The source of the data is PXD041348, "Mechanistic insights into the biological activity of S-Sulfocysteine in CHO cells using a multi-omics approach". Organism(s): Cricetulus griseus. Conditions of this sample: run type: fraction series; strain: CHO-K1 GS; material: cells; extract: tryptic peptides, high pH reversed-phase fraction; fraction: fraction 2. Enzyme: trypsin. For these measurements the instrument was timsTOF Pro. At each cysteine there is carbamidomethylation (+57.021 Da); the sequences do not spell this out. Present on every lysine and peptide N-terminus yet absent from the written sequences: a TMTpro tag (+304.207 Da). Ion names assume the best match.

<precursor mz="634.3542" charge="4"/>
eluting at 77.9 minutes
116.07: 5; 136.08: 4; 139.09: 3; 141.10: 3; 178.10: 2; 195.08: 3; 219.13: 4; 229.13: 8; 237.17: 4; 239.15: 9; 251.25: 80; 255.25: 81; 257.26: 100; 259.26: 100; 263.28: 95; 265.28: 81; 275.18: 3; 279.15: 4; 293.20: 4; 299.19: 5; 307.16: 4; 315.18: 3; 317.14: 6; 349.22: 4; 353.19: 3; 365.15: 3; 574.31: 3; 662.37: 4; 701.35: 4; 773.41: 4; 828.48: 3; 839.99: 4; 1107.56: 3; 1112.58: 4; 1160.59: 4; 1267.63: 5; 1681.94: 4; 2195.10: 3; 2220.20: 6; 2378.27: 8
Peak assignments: 828.48 (y4) | 662.37 (b3) | 773.41 (b4-H2O)
Peptide candidates:
1. EVEERPDKDFTEK [low, 60%]